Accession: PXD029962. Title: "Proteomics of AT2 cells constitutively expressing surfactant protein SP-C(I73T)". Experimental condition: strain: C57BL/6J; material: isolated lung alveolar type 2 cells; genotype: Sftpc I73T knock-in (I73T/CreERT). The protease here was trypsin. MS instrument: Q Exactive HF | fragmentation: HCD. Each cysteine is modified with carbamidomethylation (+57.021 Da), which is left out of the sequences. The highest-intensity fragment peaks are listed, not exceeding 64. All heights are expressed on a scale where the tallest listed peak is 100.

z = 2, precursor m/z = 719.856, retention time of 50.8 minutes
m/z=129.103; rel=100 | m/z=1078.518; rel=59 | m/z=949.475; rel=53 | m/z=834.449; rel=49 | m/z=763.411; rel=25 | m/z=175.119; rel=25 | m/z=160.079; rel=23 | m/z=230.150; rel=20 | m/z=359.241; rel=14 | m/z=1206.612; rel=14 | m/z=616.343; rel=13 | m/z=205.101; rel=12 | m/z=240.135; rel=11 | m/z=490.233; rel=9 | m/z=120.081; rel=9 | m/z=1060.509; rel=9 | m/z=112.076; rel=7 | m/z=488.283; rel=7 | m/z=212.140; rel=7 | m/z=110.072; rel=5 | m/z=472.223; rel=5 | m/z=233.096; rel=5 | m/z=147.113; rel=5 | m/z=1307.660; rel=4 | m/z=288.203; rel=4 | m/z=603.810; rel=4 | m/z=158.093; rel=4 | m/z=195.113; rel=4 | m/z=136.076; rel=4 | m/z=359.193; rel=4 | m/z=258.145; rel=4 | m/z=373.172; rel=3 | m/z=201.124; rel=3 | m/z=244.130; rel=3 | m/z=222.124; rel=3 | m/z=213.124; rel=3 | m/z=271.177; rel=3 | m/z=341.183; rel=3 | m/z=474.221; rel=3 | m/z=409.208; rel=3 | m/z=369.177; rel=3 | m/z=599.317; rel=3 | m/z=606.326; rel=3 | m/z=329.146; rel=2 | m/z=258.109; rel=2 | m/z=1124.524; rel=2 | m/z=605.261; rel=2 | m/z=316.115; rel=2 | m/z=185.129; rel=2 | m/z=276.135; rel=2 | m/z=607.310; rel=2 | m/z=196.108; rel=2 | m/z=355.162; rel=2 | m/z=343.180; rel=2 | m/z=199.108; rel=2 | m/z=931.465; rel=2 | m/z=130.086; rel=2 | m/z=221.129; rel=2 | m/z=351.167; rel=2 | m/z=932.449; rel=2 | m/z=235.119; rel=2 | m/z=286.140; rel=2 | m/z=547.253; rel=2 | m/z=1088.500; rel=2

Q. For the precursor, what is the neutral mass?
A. 1437.697 Da, calculated as (m/z − 1.00728) × 2.

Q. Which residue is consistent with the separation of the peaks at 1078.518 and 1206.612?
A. For a gap of 128.094, the match is lysine (K), with residue mass 128.095.

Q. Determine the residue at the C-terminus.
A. Arginine, R.

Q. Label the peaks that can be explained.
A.
- y1, 175.119
- y2, 288.203
- y3, 359.241
- y4, 488.283
- y5, 616.343
- y6, 763.411
- y7, 834.449
- y8, 949.475
- y9, 1078.518
- y10, 1206.612
- y10^2, 603.810
- y11, 1307.660
- b2, 233.096
- b4, 490.233
- b5, 605.261
- y1-NH3, 158.093
- y2-NH3, 271.177
- y5-NH3, 599.317
- y8-H2O, 931.465
- y8-NH3, 932.449
- y9-H2O, 1060.509
- b3-H2O, 343.180
- b4-H2O, 472.223
- a2, 205.101
- int AI, 185.129
- int TK-H2O, 212.140
- int TK, 230.150
- int KE-H2O, 240.135
- int QE, 258.109
- int KE, 258.145
- int FQ, 276.135
- int EDA, 316.115
- int QEA, 329.146
- int TKE-H2O, 341.183
- int KED-H2O, 355.162
- int TKE, 359.193
- int KED, 373.172
- int TKED, 474.221
- immonium F, 120.081

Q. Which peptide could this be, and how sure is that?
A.
- MTKEDAFQEAIR, 99%

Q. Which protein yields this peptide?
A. Pulmonary surfactant-associated protein B (Sftpb, P50405), residues 81 to 92.

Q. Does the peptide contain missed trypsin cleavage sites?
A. Yes, 1: after K3.